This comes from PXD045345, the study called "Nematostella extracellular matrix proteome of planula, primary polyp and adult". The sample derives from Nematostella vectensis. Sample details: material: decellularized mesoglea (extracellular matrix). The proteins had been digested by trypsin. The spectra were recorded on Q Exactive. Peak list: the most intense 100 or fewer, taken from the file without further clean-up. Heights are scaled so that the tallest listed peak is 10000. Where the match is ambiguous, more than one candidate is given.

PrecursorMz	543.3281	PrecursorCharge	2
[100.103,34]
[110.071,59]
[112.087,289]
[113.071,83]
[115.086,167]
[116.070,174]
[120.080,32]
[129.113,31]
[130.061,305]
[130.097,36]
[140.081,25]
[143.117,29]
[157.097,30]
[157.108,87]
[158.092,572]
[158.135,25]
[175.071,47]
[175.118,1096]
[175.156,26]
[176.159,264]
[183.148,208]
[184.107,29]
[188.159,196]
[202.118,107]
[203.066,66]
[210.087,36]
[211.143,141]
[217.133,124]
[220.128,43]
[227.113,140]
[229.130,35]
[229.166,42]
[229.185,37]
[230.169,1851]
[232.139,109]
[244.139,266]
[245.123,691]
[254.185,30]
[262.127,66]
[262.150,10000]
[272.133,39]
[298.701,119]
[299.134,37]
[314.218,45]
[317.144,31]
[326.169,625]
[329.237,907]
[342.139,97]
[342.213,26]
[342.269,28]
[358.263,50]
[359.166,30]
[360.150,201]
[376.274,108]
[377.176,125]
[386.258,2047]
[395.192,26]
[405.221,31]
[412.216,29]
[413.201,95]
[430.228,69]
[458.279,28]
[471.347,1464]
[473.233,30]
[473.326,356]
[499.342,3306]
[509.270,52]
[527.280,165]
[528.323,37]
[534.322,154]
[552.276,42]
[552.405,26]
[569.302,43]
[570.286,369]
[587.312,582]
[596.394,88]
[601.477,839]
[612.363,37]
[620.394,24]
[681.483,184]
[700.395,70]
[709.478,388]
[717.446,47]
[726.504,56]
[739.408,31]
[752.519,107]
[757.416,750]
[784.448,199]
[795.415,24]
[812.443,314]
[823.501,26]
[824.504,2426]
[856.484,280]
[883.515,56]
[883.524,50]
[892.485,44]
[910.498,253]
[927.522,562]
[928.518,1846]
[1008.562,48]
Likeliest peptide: [+229.1629]-VGIPLDSR (confidence 0.99)
PTMs: a TMT 6/10/11-plex tag on the N-terminus | Molecular formula: C45[13C]4H85N12[15N]O14 | Calculated mass: 1084.6443 Da | Intensity explained: 78% | Cleavages seen: 7 of 7 | Source protein: Dihydrolipoyl dehydrogenase (NEMVEDRAFT_v1g177276, A7RFT6) | Protein positions: 329-336 | Species: Nematostella vectensis
Annotation:
y2 262.150
b3 499.342
b6 824.504
b2 386.258
tag ion 230.169
a3 471.347
y1 175.118
b1 329.237
y7 757.416
y2-NH3 245.123
internal-PLD 326.169
y5 587.312
y1-NH3 158.092
b5 709.478
y5-NH3 570.286
immonium R-NH3 112.087
y2-H2O 244.139
internal-IP-CO 183.148
y3-NH3 360.150
a5 681.483
prec-H2O++ 534.322
internal-IP 211.143
y3 377.176
internal-PLDS 413.201
b4 596.394
y1-H2O 157.108
y6 700.395
internal-DS 203.066
a2 358.263
internal-DS-CO 175.071
y5-H2O 569.302
immonium R 129.113
y7-H2O 739.408
y4-NH3 473.233
y3-H2O 359.166